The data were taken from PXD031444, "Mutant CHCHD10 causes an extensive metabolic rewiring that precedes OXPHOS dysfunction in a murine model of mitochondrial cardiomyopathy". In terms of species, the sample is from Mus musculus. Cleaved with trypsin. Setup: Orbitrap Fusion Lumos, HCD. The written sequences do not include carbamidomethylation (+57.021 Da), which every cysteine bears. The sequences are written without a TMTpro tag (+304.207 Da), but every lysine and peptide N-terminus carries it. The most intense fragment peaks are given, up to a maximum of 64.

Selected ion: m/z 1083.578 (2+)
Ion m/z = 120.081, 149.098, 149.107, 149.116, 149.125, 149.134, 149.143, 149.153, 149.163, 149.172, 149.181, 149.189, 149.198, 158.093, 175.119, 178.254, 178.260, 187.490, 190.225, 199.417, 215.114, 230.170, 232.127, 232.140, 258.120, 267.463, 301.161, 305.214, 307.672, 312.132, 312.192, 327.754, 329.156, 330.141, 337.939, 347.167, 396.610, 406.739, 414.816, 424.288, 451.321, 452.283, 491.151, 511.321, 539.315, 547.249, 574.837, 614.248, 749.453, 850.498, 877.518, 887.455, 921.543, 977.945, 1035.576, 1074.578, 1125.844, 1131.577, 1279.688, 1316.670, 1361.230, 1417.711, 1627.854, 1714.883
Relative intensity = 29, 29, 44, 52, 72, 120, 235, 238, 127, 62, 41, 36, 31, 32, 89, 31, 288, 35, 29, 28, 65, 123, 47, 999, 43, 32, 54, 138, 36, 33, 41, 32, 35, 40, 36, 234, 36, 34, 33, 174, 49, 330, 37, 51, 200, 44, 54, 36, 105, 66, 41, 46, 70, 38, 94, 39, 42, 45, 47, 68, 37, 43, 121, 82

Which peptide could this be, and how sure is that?
FSPLTANLMNLLAEN[Deamidated]GR
Probability correct: 99%

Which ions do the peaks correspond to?
immonium F 120.08 | y1-NH3 158.09 | y1 175.12 | y2-NH3 215.11 | y2 232.14 | tag ion 305.21 | internal PLT 312.19 | y3-H2O 329.16 | y3-NH3 330.14 | y3 347.17 | a1 424.29 | b1 452.28 | a2 511.32 | b2 539.32 | y5 547.25 | b4 749.45 | b5 850.50 | y8 887.46 | b6 921.54 | b7 1035.58 | prec-H2O++ 1074.58 | y10 1131.58 | b9 1279.69 | y12 1316.67 | y13 1417.71 | y15 1627.85 | y16 1714.88